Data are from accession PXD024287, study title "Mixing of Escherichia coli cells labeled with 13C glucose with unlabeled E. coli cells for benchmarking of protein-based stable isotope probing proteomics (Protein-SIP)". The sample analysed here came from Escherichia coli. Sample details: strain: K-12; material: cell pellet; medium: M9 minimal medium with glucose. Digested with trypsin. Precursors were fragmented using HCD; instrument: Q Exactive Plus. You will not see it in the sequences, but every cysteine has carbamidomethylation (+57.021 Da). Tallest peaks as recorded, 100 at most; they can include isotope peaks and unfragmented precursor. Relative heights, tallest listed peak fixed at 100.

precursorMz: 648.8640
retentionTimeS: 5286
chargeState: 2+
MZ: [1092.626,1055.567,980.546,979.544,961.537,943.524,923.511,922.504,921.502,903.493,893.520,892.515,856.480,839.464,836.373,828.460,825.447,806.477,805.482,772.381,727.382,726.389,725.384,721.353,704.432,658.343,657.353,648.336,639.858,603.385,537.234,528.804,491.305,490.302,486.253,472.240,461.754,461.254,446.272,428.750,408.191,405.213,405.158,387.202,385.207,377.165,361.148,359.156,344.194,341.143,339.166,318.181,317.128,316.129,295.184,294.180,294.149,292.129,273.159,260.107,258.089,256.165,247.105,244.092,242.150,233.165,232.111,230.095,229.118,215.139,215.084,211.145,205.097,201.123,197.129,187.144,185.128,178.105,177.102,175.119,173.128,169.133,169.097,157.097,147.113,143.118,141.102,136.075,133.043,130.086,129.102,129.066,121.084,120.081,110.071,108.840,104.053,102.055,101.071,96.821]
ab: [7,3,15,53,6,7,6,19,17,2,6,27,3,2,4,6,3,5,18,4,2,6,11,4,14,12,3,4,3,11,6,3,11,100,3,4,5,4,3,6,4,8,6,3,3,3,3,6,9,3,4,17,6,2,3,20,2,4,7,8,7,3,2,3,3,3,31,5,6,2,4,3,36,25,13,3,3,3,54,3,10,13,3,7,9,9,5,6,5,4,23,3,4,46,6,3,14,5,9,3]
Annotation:
- immonium F, 120.081
- immonium F iso1, 121.084
- y1-H2O, 129.102
- y1-NH3, 130.086
- y1, 147.113
- int. PV-CO, 169.133
- int. IS-CO, 173.128
- a2, 177.102
- a2 iso1, 178.105
- int. TI-CO, 187.144
- int. PV, 197.129
- int. IS, 201.123
- b2, 205.097
- int. IP, 211.145
- int. TI, 215.139
- y2, 294.180
- y2 iso1, 295.184
- b3, 318.181
- int. PVF, 344.194
- int. SSTT, 377.165
- b4-H2O, 387.202
- b4, 405.213
- y4, 490.302
- y4 iso1, 491.305
- y5, 603.385
- precursor-H2O^2, 639.858
- y6, 704.432
- y7, 805.482
- y8, 892.515
- y8 iso1, 893.520
- y9-H2O, 961.537
- y9, 979.544
- y9 iso1, 980.546
- y10, 1092.626
Leading candidate: GFISSTTIPVFK, confident, 99%
Molecular formula: C62H97N13O17
Precursor mass error: +0.7 ppm
Explained intensity: 61%
Bonds covered: 9 of 11
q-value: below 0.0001
Organism: Escherichia coli
Observed mass: 1295.713 Da
Likely co-fragmented peptide: GVVETPCFMPVGTYGTVK (3+, m/z 647.99): b2 157.097, b3 256.165, b4 385.207, b5 486.253, y7 725.384, y9 921.502